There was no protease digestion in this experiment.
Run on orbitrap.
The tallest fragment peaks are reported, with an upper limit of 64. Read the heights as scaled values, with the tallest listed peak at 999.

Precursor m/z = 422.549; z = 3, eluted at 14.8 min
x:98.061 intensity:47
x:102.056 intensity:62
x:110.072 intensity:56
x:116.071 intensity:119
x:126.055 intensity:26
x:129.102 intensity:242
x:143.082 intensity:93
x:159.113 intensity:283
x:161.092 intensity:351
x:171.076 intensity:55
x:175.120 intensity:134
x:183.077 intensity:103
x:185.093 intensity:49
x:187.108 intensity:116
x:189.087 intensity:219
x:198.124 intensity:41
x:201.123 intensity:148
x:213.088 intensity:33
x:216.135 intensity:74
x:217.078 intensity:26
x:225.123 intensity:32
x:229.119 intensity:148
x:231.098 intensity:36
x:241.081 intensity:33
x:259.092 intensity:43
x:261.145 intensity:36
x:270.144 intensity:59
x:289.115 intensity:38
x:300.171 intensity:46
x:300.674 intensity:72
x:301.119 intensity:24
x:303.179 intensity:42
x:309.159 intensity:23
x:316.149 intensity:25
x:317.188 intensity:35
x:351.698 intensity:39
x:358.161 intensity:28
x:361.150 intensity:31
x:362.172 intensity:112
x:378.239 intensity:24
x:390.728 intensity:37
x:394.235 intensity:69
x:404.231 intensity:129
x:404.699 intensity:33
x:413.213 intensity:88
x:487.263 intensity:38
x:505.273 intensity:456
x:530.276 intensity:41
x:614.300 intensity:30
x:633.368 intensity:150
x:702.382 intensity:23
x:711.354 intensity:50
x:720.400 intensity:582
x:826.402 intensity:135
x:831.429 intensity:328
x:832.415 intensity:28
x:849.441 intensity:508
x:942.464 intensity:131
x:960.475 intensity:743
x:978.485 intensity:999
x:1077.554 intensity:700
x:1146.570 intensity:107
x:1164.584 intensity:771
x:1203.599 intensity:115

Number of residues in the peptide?
Its length is 11 residues.

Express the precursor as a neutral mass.
1264.625 Da, where the mass equals 3 times (m/z − 1.00728).

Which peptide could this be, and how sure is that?
1. TSVEESKTTQR (confidence 0.99)

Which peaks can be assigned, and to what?
102.056 imm(E)
159.113 SV-CO internal
161.092 a2+
171.076 b2-H2O+
175.120 y1+
187.108 SV internal
189.087 b2+
198.124 SK-H2O internal
201.123 VE-CO internal
216.135 SK internal
229.119 VE internal
231.098 EE-CO internal
241.081 EE-H2O internal
259.092 EE internal
270.144 b3-H2O+
303.179 y2+
316.149 SVE internal
317.188 y5++
351.698 y6-H2O++
358.161 VEE internal
487.263 y4-H2O+
505.273 y4+
530.276 y9-H2O++
633.368 y5+
720.400 y6+
831.429 y7-H2O+
832.415 y7-NH3+
849.441 y7+
960.475 y8-H2O+
978.485 y8+
1077.554 y9+
1146.570 y10-H2O+
1164.584 y10+

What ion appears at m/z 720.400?
m/z 720.400 represents y6+, namely the last 6 residues (SKTTQR), charge 1+.

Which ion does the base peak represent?
The peak at m/z 978.485 belongs to y8+, i.e. the last 8 residues (EESKTTQR), charge 1+.

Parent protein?
Cytohesin-3 (CYTH3, O43739), residues 56 to 66.

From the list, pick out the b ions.
b2.